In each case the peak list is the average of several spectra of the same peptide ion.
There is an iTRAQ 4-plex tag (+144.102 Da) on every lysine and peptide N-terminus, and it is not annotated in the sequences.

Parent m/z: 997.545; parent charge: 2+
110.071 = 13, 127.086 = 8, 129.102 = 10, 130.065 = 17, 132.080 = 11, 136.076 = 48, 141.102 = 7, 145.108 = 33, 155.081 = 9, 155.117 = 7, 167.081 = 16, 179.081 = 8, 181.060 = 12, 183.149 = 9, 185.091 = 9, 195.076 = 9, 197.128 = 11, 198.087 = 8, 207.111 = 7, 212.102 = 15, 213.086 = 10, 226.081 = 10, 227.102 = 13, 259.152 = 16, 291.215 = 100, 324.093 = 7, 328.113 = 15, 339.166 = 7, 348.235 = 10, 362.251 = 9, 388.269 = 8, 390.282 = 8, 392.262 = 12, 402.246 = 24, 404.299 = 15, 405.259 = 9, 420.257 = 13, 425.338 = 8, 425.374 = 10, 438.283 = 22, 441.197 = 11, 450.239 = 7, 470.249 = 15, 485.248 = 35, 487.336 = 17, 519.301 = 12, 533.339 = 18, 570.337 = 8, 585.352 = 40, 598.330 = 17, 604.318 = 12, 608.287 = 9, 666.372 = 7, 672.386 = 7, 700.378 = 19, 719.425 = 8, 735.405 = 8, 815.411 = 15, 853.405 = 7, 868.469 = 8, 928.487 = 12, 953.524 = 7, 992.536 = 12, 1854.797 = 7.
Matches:
  NPELQNLLLDDFFK, 0.99
Modified residues: only the fixed ones
Formula: C87[13C]6H144N20[15N]2O26
Intensity explained: 36%
Cleavages seen: 10 of 13
Peak identities: 291.215 [y1]; 585.352 [y3]; 485.248 [b3]; 145.108 [intact tag]; 438.283 [y2]; 700.378 [y4]; 598.330 [b4]; 259.152 [b1]; 815.411 [y5]; 928.487 [y6]; 868.469 [y13(2+)]; 570.337 [a4]; 953.524 [b7]

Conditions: The sample is from Plasmodium falciparum. Fragmentation: HCD.